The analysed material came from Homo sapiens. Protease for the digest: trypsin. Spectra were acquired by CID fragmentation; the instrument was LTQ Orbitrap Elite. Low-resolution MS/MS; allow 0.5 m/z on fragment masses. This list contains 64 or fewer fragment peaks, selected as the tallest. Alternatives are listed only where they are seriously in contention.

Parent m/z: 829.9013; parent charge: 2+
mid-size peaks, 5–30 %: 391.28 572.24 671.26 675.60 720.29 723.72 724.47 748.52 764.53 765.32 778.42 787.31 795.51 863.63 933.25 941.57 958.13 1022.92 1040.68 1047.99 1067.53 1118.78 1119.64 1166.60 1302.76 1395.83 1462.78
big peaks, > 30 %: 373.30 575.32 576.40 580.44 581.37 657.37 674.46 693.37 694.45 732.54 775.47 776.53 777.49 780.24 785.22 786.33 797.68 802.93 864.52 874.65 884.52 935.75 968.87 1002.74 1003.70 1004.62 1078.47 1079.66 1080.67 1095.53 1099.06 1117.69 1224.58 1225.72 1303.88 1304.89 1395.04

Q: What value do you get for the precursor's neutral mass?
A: 1657.788 Da, obtained as 2 × (m/z − 1.00728).

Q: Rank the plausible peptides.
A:
* PVC[+57.0215]GQDQVTVAMTPR (confidence 0.99)

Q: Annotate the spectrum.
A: y3 = 373.30; y5 = 575.32; y5+i = 576.40; b6 = 657.37; y6 = 674.46; y7 = 775.47; y7+i = 776.53; y8 = 874.65; b8 = 884.52; y9 = 1002.74; b10-17 = 1067.53; y10 = 1117.69; y10+i = 1118.78; y12 = 1302.76; y13 = 1462.78

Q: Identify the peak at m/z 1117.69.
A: The identity of the m/z 1117.69 peak is y10: the last 10 residues (DQVTVAMTPR), charge 1+.

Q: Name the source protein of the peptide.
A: Prothrombin (F2, P00734), residues 184 to 198.

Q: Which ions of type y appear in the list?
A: y3, y5, y6, y7, y8, y9, y10, y12 and y13.

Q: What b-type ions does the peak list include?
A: b6 and b8.